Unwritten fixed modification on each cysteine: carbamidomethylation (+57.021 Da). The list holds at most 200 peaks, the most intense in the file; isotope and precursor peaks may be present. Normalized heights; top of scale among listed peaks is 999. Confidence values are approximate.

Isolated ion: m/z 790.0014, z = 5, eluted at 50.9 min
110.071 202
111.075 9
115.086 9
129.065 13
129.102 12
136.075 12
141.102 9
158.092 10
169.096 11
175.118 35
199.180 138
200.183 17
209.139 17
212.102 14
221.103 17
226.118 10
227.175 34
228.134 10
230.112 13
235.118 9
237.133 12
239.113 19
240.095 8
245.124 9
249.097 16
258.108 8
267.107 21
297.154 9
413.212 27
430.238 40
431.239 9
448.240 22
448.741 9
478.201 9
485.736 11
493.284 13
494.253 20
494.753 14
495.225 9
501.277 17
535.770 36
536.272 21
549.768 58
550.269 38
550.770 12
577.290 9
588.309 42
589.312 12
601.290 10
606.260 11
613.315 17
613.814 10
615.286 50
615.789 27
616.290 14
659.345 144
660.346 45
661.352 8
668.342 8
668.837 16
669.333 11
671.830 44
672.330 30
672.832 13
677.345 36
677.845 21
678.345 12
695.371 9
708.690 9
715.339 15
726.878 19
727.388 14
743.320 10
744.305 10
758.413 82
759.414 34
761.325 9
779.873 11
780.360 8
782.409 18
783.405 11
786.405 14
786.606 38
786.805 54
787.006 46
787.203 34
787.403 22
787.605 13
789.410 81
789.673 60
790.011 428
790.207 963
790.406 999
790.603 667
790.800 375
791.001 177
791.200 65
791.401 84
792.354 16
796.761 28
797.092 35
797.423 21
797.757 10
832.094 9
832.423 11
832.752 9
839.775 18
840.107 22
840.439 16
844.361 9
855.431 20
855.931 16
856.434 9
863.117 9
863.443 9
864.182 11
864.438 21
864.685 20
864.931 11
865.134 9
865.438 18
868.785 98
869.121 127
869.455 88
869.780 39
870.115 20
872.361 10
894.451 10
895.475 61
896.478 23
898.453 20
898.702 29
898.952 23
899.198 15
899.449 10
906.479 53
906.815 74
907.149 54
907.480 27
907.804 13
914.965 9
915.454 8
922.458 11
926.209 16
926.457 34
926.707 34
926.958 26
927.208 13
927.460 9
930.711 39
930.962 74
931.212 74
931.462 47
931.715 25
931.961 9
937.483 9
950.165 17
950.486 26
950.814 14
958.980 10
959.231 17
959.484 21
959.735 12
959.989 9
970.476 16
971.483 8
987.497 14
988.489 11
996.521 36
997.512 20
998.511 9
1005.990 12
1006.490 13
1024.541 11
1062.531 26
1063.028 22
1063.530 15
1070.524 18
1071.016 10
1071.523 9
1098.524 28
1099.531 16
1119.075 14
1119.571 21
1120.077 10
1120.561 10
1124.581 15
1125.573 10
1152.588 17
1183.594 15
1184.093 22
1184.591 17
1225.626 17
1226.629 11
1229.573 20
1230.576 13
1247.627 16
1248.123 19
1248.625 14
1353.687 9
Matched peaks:
175.118 → y1
430.238 → y4
501.277 → y5
588.309 → y6
758.413 → y8
895.475 → y9
448.240 → y9^2
996.521 → y10
1124.581 → y11
1225.626 → y12
613.315 → y12^2
1353.687 → y13
677.345 → y13^2
726.878 → y14^2
855.431 → y16^2
796.761 → y22^3
839.775 → y23^3
868.785 → y24^3
906.479 → y25^3
950.165 → y26^3
1119.571 → y31^3
227.175 → b2
659.345 → b6
970.476 → b9
485.736 → b9^2
1098.524 → b10
549.768 → b10^2
1229.573 → b11
615.286 → b11^2
671.830 → b12^2
715.339 → b13^2
779.873 → b14^2
1062.531 → b19^2
708.690 → b19^3
1119.075 → b20^2
1183.594 → b21^2
1247.627 → b22^2
832.094 → b22^3
158.092 → y1-NH3
245.124 → y2-NH3
413.212 → y4-NH3
668.342 → y13-H2O^2
668.837 → y13-NH3^2
199.180 → a2
786.405 → precursor-H2O^5
786.606 → precursor-NH3^5
141.102 → internal AP-CO
169.096 → internal AP
209.139 → internal HV-CO
212.102 → internal QT-H2O
221.103 → internal TH-H2O
226.118 → internal PQ
228.134 → internal QV
230.112 → internal QT
235.118 → internal HP
237.133 → internal HV
239.113 → internal TH
240.095 → internal EQ-H2O
249.097 → internal EH-H2O
258.108 → internal EQ
267.107 → internal EH
297.154 → internal PQA
478.201 → internal PS(-h2o)SSH
606.260 → internal PS(-h2o)SSHQ
110.071 → H immonium
111.075 → H immonium+i
200.183 → a2+i
431.239 → y4+i
448.741 → y9^2+i
550.269 → b10^2+i
550.770 → b10^2+2i
589.312 → y6+i
613.814 → y12^2+i
615.789 → b11^2+i
616.290 → b11^2+2i
660.346 → b6+i
661.352 → b6+2i
669.333 → y13-NH3^2+i
672.330 → b12^2+i
672.832 → b12^2+2i
677.845 → y13^2+i
678.345 → y13^2+2i
759.414 → y8+i
786.805 → precursor-NH3^5+i
787.006 → precursor-NH3^5+2i
787.203 → precursor-NH3^5+3i
797.092 → y22^3+i
797.423 → y22^3+2i
797.757 → y22^3+3i
832.423 → b22^3+i
832.752 → b22^3+2i
840.107 → y23^3+i
840.439 → y23^3+2i
855.931 → y16^2+i
856.434 → y16^2+2i
869.121 → y24^3+i
869.455 → y24^3+2i
896.478 → y9+i
906.815 → y25^3+i
907.149 → y25^3+2i
907.480 → y25^3+3i
971.483 → b9+i
1063.028 → b19^2+i
1063.530 → b19^2+2i
1099.531 → b10+i
1184.093 → b21^2+i
1184.591 → b21^2+2i
1226.629 → y12+i
1230.576 → b11+i
1248.123 → b22^2+i
1248.625 → b22^2+2i
Best hit: LIEHPS(-h2o)SSHQMLSEIRPQAIEQVQTQTHVASAPASR (25%) or LIEHPSS(-h2o)SHQMLSEIRPQAIEQVQTQTHVASAPASR (25%) or LIEHPSSS(-h2o)HQMLSEIRPQAIEQVQTQTHVASAPASR (25%) or LIE(-h2o)HPSSSHQMLSEIRPQAIEQVQTQTHVASAPASR (5%)
Taxon: Homo sapiens
Measured neutral mass: 3944.971 Da

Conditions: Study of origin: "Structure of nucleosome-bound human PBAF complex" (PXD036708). Sample organism: Homo sapiens. Sample conditions: strain: Expi293F; material: purified recombinant PBAF complex bound to acetylated nucleosome; treatment: DSS cross-linking with ADP-BeF3. Protease used: trypsin. Fragmentation by HCD; spectra measured on Q Exactive.